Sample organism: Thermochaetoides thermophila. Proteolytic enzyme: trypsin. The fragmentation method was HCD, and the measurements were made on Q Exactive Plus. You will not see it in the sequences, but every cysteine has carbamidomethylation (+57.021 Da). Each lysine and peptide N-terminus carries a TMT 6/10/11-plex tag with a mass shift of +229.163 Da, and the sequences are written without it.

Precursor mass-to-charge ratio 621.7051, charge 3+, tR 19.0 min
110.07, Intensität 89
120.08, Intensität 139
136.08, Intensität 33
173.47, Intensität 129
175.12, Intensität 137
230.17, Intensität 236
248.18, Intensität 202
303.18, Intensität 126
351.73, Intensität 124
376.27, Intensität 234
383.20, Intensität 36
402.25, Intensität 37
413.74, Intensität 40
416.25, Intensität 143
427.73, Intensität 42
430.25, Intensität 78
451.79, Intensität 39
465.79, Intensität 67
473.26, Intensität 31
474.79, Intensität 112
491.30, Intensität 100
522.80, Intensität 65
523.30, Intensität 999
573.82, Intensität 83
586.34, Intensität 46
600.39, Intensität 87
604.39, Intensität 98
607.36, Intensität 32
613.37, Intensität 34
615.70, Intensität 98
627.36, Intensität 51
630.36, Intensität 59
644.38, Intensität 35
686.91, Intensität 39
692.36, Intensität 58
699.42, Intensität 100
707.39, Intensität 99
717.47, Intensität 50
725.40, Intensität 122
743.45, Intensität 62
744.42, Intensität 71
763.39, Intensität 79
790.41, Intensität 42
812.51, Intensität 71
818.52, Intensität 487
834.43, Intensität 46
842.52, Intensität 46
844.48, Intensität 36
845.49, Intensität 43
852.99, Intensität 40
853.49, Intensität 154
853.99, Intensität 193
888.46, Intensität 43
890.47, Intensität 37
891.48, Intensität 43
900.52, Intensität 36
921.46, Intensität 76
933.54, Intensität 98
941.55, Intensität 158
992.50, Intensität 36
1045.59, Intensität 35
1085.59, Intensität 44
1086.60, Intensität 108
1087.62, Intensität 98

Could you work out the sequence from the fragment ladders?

The precursor appears at m/z 621.7051 with charge 3+; its neutral mass is 1862.093 Da.

y series | from C-terminus | start H2O + H+ (19.018):
y1 376.27: +357.25 = K(+229.16)
y2 491.30: +115.03 = D
y3 604.39: +113.09 = L/I
y4 717.47: +113.08 = L/I
y5 818.52: +101.05 = T
y6 933.54: +115.02 = a gap consistent with D
Step from the last y ion to MH+: 929.56 = a gap, left open

Sequence with mass gaps: [929.56 Da][115.02 Da]TLLDK. L stands for leucine or isoleucine, which have the same mass.

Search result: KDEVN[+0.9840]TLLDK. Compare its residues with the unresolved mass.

[+229.1629]-K[+229.1629]DEV accounts for the 929.56 gap (calc. 929.559).
N[+0.9840] accounts for the 115.02 gap (calc. 115.027).
Calculated mass 1862.097 Da; observed 1862.093 Da.

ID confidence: near certain
Interpreted peaks: 230.17 is whole tag | 351.73 is b(2)²⁺ | 376.27 is y(1) | 416.25 is b(3)²⁺ | 465.79 is b(4)²⁺ | 491.30 is y(2) | 523.30 is b(5)²⁺ | 573.82 is b(6)²⁺ | 604.39 is y(3) | 615.70 is parent-H2O³⁺ | 630.36 is b(7)²⁺ | 686.91 is b(8)²⁺ | 717.47 is y(4) | 744.42 is b(9)²⁺ | 818.52 is y(5) | 933.54 is y(6) | 1045.59 is b(5)